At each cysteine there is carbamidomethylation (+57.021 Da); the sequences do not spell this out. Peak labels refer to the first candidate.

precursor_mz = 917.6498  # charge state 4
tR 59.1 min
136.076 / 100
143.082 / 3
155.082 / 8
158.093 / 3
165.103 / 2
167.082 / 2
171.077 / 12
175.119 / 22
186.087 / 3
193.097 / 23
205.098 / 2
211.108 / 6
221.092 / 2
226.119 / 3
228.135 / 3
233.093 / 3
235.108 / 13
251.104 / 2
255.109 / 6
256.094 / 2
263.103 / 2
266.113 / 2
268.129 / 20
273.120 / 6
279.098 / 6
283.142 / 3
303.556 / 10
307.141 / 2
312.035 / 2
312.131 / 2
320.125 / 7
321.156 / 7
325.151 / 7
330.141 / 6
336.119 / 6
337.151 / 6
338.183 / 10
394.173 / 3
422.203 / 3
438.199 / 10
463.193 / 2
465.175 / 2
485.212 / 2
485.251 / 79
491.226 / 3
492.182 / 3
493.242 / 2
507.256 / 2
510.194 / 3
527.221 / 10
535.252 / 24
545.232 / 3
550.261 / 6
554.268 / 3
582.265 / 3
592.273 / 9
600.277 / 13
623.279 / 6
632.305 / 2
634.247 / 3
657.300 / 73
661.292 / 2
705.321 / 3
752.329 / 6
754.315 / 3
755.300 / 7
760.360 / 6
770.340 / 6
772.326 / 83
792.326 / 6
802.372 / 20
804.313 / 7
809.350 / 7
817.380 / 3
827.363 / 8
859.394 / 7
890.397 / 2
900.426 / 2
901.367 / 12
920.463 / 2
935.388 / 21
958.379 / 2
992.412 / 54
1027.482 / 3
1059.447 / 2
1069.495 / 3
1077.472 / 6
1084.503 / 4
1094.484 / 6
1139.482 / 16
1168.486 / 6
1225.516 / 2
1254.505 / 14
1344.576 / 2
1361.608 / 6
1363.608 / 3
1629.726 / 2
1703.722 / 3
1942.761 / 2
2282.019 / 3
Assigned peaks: 175.119 -> y1 +R | 338.183 -> y2 +Y | 485.251 -> y3 +F | 600.277 -> y4 +D | 657.300 -> y5 +G | 772.326 -> y6 +D | 935.388 -> y7 +Y | 992.412 -> y8 +G | 1139.482 -> y9 +F | 1254.505 -> y10 +D | 273.120 -> b3 +GSQ | 330.141 -> b4 +G | 545.232 -> b6 +SQ | 770.340 -> b9 +GPA | 827.363 -> b10 +G | 1094.484 -> b13 +PP(ox)G | 1361.608 -> b16 +P(ox)PG | 158.093 -> y1-NH3 | 321.156 -> y2-NH3 | 582.265 -> y4-H2O | 754.315 -> y6-H2O | 755.300 -> y6-NH3 | 255.109 -> b3-H2O | 256.094 -> b3-NH3 | 312.131 -> b4-H2O | 527.221 -> b6-H2O | 752.329 -> b9-H2O | 809.350 -> b10-H2O | 1344.576 -> b16-NH3 | 143.082 -> internal P(ox)G-CO | 155.082 -> internal GP | 171.077 -> internal P(ox)G | 186.087 -> internal QG | 193.097 -> internal GY-CO | 205.098 -> internal FG | 211.108 -> internal PP(ox) | 221.092 -> internal GY | 226.119 -> internal GPA | 235.108 -> internal DF-CO | 251.104 -> internal YD-CO | 263.103 -> internal DF | 268.129 -> internal GPP(ox) | 279.098 -> internal YD | 283.142 -> internal QGP | 320.125 -> internal DFG | 325.151 -> internal GPP(ox)G | 336.119 -> internal GYD | 422.203 -> internal PGPP(ox)G | 438.199 -> internal P(ox)GP(ox)PG | 493.242 -> internal PAGPP(ox)G | 535.252 -> internal PP(ox)GP(ox)PG | 136.076 -> Y immonium
Top hit: GSQGSQGPAGPP(ox)GP(ox)PGPP(ox)GPP(ox)GPSGGGYDFGYDGDFYR 15%; alternatively GSQGSQGPAGPP(ox)GPP(ox)GP(ox)PGPP(ox)GPSGGGYDFGYDGDFYR 15%; alternatively anything else 70%

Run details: Sample origin: Equus caballus. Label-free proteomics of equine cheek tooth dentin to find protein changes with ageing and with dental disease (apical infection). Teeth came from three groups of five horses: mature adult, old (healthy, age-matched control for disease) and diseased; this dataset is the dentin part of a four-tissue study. Experimental condition: material: dentin. Peptides were produced with trypsin as the protease. The measurements were made on Q Exactive HF.